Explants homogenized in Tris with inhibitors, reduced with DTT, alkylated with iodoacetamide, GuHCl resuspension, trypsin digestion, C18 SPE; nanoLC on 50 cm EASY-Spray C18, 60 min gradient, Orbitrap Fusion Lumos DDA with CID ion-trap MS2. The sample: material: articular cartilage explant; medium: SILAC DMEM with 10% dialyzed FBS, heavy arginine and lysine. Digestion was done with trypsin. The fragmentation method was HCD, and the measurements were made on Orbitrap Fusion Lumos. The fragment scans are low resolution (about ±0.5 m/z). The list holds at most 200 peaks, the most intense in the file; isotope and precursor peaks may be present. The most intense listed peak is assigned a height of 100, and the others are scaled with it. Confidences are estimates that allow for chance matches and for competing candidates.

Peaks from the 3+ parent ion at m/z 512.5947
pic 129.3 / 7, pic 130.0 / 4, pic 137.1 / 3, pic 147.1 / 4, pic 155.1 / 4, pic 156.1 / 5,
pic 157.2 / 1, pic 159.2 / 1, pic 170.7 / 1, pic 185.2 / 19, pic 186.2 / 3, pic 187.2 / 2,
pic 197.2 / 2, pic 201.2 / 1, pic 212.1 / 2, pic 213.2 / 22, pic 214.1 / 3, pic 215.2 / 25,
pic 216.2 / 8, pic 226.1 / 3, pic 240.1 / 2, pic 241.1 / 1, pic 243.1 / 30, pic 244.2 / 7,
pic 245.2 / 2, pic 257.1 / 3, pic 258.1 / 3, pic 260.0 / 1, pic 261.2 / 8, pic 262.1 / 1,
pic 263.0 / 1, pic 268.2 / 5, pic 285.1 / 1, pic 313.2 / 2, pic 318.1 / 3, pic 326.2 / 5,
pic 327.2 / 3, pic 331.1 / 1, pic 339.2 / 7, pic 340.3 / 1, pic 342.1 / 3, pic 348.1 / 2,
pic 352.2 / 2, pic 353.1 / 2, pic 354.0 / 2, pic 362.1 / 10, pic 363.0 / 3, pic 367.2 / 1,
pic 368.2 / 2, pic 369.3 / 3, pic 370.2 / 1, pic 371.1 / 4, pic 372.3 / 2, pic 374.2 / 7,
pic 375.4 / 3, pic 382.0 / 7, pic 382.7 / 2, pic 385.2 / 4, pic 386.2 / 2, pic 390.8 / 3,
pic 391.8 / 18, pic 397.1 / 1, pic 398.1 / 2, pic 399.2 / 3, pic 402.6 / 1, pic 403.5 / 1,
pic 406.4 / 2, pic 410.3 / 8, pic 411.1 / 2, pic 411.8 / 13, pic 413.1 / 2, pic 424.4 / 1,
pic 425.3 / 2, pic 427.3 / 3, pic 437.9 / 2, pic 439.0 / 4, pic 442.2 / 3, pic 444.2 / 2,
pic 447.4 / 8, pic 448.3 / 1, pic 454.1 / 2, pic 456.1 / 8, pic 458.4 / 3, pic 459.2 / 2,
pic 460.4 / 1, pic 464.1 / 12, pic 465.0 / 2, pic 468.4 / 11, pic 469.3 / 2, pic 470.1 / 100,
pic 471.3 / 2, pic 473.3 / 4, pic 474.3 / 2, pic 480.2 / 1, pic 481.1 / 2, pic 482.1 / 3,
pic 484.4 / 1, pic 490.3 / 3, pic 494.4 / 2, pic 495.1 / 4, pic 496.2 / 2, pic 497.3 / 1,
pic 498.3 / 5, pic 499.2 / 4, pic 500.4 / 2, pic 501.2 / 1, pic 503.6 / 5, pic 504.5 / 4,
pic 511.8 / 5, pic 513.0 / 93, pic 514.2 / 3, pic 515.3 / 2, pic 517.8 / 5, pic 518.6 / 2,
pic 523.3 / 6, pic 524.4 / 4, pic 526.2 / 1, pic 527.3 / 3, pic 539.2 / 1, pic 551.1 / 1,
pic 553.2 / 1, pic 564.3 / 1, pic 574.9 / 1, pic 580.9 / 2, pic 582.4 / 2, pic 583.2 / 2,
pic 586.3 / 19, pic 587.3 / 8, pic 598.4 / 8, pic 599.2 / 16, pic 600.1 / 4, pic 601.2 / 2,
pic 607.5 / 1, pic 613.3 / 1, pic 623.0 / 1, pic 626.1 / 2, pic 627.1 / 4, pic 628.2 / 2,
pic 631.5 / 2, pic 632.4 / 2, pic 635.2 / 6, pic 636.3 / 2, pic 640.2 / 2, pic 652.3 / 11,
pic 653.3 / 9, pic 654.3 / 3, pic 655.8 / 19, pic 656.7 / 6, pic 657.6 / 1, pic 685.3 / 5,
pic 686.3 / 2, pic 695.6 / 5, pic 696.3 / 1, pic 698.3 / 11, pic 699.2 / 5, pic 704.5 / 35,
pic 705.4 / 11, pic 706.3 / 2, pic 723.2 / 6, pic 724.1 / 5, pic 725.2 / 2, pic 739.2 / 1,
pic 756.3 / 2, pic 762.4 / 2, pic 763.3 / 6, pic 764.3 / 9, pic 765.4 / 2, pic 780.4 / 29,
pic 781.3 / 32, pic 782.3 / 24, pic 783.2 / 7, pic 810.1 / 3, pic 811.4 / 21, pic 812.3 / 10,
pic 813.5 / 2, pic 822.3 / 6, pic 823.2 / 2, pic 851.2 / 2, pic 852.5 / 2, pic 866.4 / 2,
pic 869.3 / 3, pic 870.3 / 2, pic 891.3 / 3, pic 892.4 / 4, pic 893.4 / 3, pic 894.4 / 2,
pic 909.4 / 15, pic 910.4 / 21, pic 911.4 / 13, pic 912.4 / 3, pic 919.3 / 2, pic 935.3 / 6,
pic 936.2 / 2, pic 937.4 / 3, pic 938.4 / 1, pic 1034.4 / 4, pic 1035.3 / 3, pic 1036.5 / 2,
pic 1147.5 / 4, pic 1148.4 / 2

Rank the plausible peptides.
{"GAPDEEDHVLVLNK": "secure, 99%"}

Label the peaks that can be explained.
147.1 is y1+; 261.2 is y2+; 374.2 is y3+; 473.3 is y4+; 586.3 is y5+; 411.8 is y7++; 937.4 is y8+; 655.8 is y11++; 704.5 is y12++; 226.1 is b3+; 470.1 is b5+; 599.2 is b6+; 243.1 is y2-H2O+; 456.1 is y4-NH3+; 471.3 is b5+ 13C; 474.3 is y4+ 13C; 587.3 is y5+ 13C; 600.1 is b6+ 13C; 938.4 is y8+ 13C

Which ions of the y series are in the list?
y1, y2, y3, y4, y5, y7, y8, y11 and y12.